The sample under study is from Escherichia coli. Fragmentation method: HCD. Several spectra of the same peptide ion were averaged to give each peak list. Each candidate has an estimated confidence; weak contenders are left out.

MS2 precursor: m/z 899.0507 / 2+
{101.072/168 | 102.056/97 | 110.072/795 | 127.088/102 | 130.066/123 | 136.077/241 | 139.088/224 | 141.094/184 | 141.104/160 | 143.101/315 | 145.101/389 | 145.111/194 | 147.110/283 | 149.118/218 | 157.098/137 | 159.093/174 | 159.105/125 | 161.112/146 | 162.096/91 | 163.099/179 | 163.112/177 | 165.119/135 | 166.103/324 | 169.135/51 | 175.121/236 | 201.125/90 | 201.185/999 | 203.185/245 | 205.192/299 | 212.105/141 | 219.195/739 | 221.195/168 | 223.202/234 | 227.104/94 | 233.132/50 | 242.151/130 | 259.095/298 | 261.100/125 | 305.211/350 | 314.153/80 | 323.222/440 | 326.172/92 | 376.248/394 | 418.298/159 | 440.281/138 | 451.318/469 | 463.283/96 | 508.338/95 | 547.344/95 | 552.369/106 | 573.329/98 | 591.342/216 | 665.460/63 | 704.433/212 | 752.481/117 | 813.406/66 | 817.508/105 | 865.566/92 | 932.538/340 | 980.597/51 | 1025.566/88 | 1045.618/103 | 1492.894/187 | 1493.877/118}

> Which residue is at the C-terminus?
The residue is lysine (K).

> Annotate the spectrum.
451.318 y1, 552.369 y2, 665.460 y3, 752.481 y4, 865.566 y5, 980.597 y6, 547.344 y7 2+, 376.248 b1, 463.283 b2, 591.342 b3, 704.433 b4, 817.508 b5, 932.538 b6, 1045.618 b7, 573.329 b3-H2O, 101.072 immonium Q, 305.211 intact tag

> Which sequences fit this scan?
[+304.2054]-ASQLLDISLTK[+304.2054], probability 99%

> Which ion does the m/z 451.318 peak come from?
m/z 451.318 = y1; the last residue (K), charge 1+.

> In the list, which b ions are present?
b1, b2, b3, b4, b5, b6 and b7.

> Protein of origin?
DNA mismatch repair protein MutS (mutS, P23909), residues 47 to 57.